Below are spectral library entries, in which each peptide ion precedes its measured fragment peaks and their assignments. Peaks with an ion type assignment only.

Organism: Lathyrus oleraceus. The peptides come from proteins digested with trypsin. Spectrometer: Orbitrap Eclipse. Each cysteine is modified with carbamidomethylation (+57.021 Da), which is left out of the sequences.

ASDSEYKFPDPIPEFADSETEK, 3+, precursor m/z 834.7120
1152.506 ... 100.0 [y10]; 576.757 ... 55.2 [y10++]; 926.412 ... 42.3 [y8]; 1140.487 ... 31.4 [b10]; 1350.622 ... 22.2 [b12];
928.402 ... 21.4 [b8]; 227.102 ... 19.4 [int(PE)]; 779.342 ... 14.9 [y7]; 199.107 ... 14.9 [int(PE-CO)]; 1055.455 ... 14.3 [y9];
593.277 ... 13.3 [y5]; 129.101 ... 12.9 [y1-H2O]; 708.305 ... 7.7 [y6]; 136.075 ... 7.6 [imm. Y]; 619.276 ... 6.5 [b11++];
1134.503 ... 6.4 [y10-H2O]; 781.339 ... 5.6 [b7]; 653.241 ... 5.5 [b6]; 213.086 ... 5.5 [int(PD)]; 490.181 ... 5.3 [b5];
560.240 ... 5.3 [int(PEFAD)]; 374.170 ... 5.1 [int(PEF)]; 377.203 ... 4.3 [y3]; 120.080 ... 4.1 [imm. F]; 256.092 ... 3.9 [b3-H2O];
910.401 ... 3.6 [b8-H2O]
Confidence: 99%

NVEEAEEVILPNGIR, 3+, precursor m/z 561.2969
556.320 ... 100.0 [y5]; 669.404 ... 35.1 [y6]; 782.487 ... 26.4 [y7]; 801.325 ... 20.9 [b7]; 278.664 ... 14.5 [y5++];
186.124 ... 14.1 [a2]; 900.392 ... 13.8 [b8]; 672.283 ... 8.7 [b6]; 459.267 ... 7.2 [y4]; 543.242 ... 6.3 [b5];
330.130 ... 6.1 [int(EEA)]; 539.294 ... 6.1 [y5-NH3]; 472.204 ... 5.6 [b4]; 881.554 ... 5.2 [y8]; 784.299 ... 4.8 [b7-NH3];
214.118 ... 4.4 [b2]; 883.367 ... 4.3 [b8-NH3]; 259.092 ... 4.0 [int(EE)]; 175.119 ... 4.0 [y1]; 335.206 ... 3.4 [y6++];
343.161 ... 3.2 [b3]; 459.173 ... 3.1 [int(EEAE)]; 442.240 ... 3.1 [y4-NH3]; 1010.596 ... 3.0 [y9]; 345.225 ... 2.6 [y3];
312.119 ... 2.5 [int(EEA-H2O)]; 241.082 ... 2.4 [int(EE-H2O)]; 201.087 ... 2.3 [int(EA)]; 783.317 ... 2.3 [b7-H2O]; 655.259 ... 2.2 [b6-NH3];
1013.477 ... 2.2 [b9]; 358.161 ... 2.1 [int(VEE)]; 429.197 ... 2.1 [int(VEEA)]; 882.379 ... 1.8 [b8-H2O]; 269.125 ... 1.8 [int(PNG)];
382.208 ... 1.7 [int(LPNG)]; 654.275 ... 1.7 [b6-H2O]; 526.217 ... 1.7 [b5-NH3]; 652.379 ... 1.7 [y6-NH3]; 102.055 ... 1.4 [imm. E];
270.151 ... 1.4 [y5-NH3++]; 773.333 ... 1.4 [a7]; 212.102 ... 1.3 [int(PN)]; 872.400 ... 1.3 [a8]
Confidence: 99%

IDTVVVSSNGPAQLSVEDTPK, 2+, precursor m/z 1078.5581
1242.641 ... 100.0 [y12 M+1]; 411.224 ... 81.5 [b4-H2O]; 415.219 ... 81.4 [int(DTVV)]; 1529.745 ... 76.8 [y15]; 1241.636 ... 71.1 [y12];
429.234 ... 70.4 [b4]; 1185.615 ... 66.6 [y11 M+1]; 312.155 ... 64.3 [b3-H2O]; 330.165 ... 62.9 [b3]; 775.384 ... 60.6 [y7];
528.304 ... 59.1 [b5]; 1356.685 ... 52.9 [y13 M+1]; 1184.617 ... 52.5 [y11]; 589.283 ... 46.8 [y5]; 888.467 ... 45.4 [y8];
1442.713 ... 42.0 [y14]; 298.139 ... 41.9 [int(DTV-H2O)]; 244.166 ... 40.5 [y2]; 1355.679 ... 37.0 [y13]; 510.293 ... 35.7 [b5-H2O];
1628.808 ... 32.3 [y16]; 316.150 ... 29.1 [int(DTV)]; 500.307 ... 26.9 [a5]; 201.123 ... 24.3 [a2]; 401.240 ... 23.3 [a4];
229.118 ... 21.4 [b2]; 688.349 ... 20.8 [y6]; 345.213 ... 19.5 [y3]; 300.192 ... 18.6 [int(TVV)]; 1017.526 ... 18.4 [y9 M+1];
1016.526 ... 15.8 [y9]; 199.143 ... 15.4 [int(VV)]; 328.188 ... 14.8 [y3-NH3]; 460.242 ... 14.0 [y4]; 999.506 ... 13.0 [y9-NH3];
627.375 ... 12.0 [b6]; 297.156 ... 11.6 [int(PAQ)]; 609.357 ... 10.3 [b6-H2O]; 757.375 ... 10.2 [y7-H2O]; 171.148 ... 9.8 [int(VV-CO)];
1224.616 ... 9.3 [y12-NH3]
Confidence: 99%

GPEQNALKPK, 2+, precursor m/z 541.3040
244.166 ... 100.0 [y2]; 129.102 ... 50.1 [y1-H2O]; 127.086 ... 37.8 [a2]; 84.080 ... 31.6 [imm. K-NH3]; 670.431 ... 29.7 [y6];
798.485 ... 28.5 [y7]; 532.787 ... 28.1 [precursor-NH3++]; 512.792 ... 23.0 [y9++]; 86.096 ... 22.8 [imm. L/I]; 284.125 ... 22.3 [b3];
147.113 ... 22.2 [y1]; 927.523 ... 19.5 [y8]; 372.261 ... 18.5 [y3]; 556.381 ... 17.9 [y5]; 155.081 ... 16.3 [b2];
485.347 ... 14.7 [y4]; 226.155 ... 14.6 [y2-H2O]; 693.316 ... 14.5 [b7-NH3]; 84.044 ... 12.5 [imm. E-H2O]; 130.086 ... 11.3 [y1-NH3];
710.350 ... 11.1 [b7]; 781.448 ... 10.0 [y7-NH3]; 838.445 ... 9.3 [b8]; 597.261 ... 8.8 [b6]; 227.103 ... 8.7 [int(PE)];
355.161 ... 8.6 [int(PEQ)]; 909.518 ... 8.3 [y8-H2O]; 412.185 ... 7.3 [b4]
Confidence: 99%